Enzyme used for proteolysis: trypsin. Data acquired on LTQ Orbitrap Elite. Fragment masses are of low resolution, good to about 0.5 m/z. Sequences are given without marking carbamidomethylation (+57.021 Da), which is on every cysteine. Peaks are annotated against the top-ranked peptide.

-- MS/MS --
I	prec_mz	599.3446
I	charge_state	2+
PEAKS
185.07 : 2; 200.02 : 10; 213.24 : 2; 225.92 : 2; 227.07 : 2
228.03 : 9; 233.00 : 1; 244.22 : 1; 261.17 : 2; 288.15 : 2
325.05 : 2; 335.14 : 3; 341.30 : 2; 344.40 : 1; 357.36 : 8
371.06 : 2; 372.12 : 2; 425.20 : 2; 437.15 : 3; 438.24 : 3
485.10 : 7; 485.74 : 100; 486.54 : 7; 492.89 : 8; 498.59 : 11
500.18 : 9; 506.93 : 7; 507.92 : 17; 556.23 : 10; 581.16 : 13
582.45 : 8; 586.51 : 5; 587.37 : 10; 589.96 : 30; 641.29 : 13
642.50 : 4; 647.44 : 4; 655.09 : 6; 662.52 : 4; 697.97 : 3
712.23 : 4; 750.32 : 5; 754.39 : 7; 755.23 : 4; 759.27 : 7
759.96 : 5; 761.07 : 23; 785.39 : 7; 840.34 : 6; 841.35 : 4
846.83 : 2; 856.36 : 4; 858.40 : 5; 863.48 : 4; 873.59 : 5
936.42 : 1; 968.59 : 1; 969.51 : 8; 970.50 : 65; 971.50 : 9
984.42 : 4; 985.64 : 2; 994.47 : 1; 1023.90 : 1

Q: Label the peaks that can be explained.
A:
ion	m/z
a_2	200.02
b_2	228.03
y_3	335.14
y_8++	485.74
b_5	587.37
precursor-H2O++	589.96
b_6	750.32
y_7-NH3	856.36
b_7	863.48
y_7	873.59
y_8	970.50
y_8 iso1	971.50

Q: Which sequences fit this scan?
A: NLPYVYIPSK[+4.0251] (prob. 95%)

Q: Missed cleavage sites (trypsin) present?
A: None present.